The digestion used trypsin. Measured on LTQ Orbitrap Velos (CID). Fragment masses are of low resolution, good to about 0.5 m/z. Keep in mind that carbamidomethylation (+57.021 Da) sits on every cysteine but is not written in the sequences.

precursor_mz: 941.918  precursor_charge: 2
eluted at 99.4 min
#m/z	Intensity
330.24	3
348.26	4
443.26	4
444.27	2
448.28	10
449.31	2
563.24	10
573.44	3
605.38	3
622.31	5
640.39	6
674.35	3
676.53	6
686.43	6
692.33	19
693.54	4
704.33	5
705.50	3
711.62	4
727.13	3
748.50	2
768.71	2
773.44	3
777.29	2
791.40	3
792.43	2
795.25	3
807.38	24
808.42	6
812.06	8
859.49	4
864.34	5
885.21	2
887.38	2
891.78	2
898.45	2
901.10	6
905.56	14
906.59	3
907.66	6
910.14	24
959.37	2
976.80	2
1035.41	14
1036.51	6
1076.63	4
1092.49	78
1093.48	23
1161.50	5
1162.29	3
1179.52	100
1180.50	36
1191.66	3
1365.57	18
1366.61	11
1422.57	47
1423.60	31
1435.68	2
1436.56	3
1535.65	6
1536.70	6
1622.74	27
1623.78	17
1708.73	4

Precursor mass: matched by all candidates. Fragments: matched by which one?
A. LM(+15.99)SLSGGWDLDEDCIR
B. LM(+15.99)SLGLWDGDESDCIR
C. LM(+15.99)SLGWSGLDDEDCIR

Answer: C
b and y ions matched to peaks: 18 for A, 13 for B and 22 for C.

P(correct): 99%
Ions assigned:
b3-H2O: 330.24
b3: 348.26
b4-H2O: 443.26
y3: 448.28
y3 M+1: 449.31
y4: 563.24
b6-H2O: 686.43
y5: 692.33
b6: 704.33
b6 M+1: 705.50
b7-H2O: 773.44
b7: 791.40
y6: 807.38
y6 M+1: 808.42
y14^2: 812.06
y8: 1035.41
y8 M+1: 1036.51
b10: 1076.63
y9: 1092.49
y9 M+1: 1093.48
y10-H2O: 1161.50
y10: 1179.52
y10 M+1: 1180.50
b11: 1191.66
y11: 1365.57
y11 M+1: 1366.61
y12: 1422.57
y12 M+1: 1423.60
b13: 1435.68
y13: 1535.65
y13 M+1: 1536.70
y14: 1622.74
y14 M+1: 1623.78
b15: 1708.73